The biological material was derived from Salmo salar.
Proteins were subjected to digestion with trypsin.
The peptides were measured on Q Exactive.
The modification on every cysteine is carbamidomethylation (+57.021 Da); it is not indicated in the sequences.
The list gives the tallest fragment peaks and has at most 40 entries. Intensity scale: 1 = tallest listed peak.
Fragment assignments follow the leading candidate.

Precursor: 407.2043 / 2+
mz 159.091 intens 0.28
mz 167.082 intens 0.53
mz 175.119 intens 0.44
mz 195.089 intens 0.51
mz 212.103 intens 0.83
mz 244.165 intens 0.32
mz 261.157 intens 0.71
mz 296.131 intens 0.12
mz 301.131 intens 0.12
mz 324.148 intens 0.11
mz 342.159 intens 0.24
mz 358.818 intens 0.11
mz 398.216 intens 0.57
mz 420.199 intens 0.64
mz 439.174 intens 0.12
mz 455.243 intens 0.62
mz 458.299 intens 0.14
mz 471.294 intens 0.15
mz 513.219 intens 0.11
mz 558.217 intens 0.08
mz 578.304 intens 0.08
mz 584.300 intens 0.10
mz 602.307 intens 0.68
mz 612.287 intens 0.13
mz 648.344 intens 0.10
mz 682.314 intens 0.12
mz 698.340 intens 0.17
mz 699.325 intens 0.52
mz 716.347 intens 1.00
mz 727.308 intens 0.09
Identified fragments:
| m/z | ion |
|---|---|
| 261.157 | y(3) +GGK |
| 398.216 | y(4) +H |
| 455.243 | y(5) +G |
| 602.307 | y(6) +F |
| 716.347 | y(7) +N |
| 212.103 | b(2) +PN |
| 699.325 | y(7)-NH3 |
| 195.089 | internal GH |
| 342.159 | internal FGH |
Putative IDs:
  PNFGHGGK - 99%
Matched intensity: 58% | Backbone bonds with an ion: 5 of 7 | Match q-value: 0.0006 | Termini: one end was not made by the enzyme | Residues the ladder does not order: G6-K8